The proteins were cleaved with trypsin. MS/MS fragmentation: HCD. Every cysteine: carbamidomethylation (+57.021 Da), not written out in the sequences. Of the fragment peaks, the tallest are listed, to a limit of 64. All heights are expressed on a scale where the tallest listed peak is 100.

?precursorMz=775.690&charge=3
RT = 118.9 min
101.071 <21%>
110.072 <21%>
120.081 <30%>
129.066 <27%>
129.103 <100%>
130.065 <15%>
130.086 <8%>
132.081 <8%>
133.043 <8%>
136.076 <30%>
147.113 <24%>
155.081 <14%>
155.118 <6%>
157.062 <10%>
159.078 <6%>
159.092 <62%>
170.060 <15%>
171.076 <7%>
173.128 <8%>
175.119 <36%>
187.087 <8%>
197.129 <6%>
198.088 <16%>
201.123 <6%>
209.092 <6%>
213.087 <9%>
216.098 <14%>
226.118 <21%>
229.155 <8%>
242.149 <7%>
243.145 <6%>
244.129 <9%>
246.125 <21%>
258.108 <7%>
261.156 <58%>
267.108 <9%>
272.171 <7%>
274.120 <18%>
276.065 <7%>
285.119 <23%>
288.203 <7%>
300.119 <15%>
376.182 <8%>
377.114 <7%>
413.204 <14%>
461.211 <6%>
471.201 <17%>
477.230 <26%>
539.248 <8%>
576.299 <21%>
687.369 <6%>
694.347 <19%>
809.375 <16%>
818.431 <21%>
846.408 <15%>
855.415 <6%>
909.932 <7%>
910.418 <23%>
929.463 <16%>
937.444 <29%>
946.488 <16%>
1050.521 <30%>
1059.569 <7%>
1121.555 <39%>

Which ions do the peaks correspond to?
147.11	y1+
261.16	y2+
376.18	y3+
477.23	y4+
576.30	y5+
818.43	y7+
946.49	y8+
1059.57	y9+
129.07	b2+
216.10	b3+
129.10	y1-H2O+
130.09	y1-NH3+
243.15	y2-H2O+
244.13	y2-NH3+
687.37	y6-NH3+
929.46	y8-NH3+
909.93	y15-H2O++
910.42	y15-NH3++
198.09	b3-H2O+
285.12	b4-H2O+
471.20	b5-H2O+
101.07	a2+
377.11	int CDT
133.04	imm(C(cam))
159.09	imm(W)

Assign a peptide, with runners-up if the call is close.
AGSSWQCDTCLLQNKVTDNK (confidence 99%)
Likely co-fragmented peptide: ETSIALQDNYEIR, 2+, precursor 776.39. Ions: y1+ 175.12, y2+ 288.20, y5+ 694.35, y6+ 809.38, y8+ 1050.52, y9+ 1121.56